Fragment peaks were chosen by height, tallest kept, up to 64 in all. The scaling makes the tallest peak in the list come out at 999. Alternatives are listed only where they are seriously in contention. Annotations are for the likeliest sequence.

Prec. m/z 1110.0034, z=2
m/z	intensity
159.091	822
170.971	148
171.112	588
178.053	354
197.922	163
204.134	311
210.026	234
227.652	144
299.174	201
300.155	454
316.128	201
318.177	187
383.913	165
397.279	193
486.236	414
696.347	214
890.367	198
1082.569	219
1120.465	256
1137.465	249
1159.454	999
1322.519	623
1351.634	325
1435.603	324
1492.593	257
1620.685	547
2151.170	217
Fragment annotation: 204.134 (y(2)), 318.177 (y(3)), 890.367 (y(8)), 1159.454 (y(11)), 1322.519 (y(12)), 1435.603 (y(13)), 1620.685 (y(15)), 171.112 (b(2)), 300.155 (b(3)), 486.236 (b(4)), 316.128 (internal EW), 159.091 (imm. W)
What it could be:
1) GLEWIGQIYPGDGDTNYNGK plus a sodium ion in place of a proton (+21.982 Da), site not determined: 90%
Measured neutral mass: 2217.992 Da

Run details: Organism(s): Mus musculus. Recorded for this sample: strain: C57BL/6J; material: testis; time: 8 weeks of age; extract: calmodulin immunoprecipitation eluate. Proteolytic enzyme: trypsin. Instrument: Q Exactive HF. Where isotope peaks gave a fragment's charge, it was converted to its singly charged m/z.